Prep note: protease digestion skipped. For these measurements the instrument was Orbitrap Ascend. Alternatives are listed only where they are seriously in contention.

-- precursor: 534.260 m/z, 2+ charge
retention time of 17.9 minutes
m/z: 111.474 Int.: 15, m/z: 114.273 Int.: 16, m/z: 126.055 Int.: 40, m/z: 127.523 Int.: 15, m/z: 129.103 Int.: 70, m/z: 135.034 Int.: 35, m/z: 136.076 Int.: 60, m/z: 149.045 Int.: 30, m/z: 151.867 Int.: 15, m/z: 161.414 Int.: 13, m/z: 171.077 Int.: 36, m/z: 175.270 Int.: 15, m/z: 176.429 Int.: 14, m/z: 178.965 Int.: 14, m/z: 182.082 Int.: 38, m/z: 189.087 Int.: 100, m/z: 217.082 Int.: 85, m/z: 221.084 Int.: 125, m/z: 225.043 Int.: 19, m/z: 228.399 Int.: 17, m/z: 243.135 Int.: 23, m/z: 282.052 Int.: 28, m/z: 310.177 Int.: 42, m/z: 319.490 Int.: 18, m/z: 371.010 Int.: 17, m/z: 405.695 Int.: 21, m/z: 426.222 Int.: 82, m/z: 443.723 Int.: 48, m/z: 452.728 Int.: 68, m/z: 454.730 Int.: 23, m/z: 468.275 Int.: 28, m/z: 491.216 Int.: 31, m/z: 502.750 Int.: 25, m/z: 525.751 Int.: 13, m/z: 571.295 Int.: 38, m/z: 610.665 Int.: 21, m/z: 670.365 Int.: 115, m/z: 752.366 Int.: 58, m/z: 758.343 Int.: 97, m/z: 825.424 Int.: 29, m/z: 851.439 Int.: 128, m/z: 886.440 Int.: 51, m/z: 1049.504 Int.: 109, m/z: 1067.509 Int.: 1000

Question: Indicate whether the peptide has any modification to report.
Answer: Modifications to report: none.

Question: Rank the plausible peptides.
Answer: SEVNRGDKY [fairly high, 95%]

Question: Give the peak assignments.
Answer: 182.082 y1 | 310.177 y2 | 752.366 y6 | 851.439 y7 | 426.222 y7++ | 217.082 b2 | 758.343 b7 | 886.440 b8 | 443.723 b8++ | 189.087 a2 | 525.751 prec-NH3++ | 1067.509 prec | 136.076 imm Y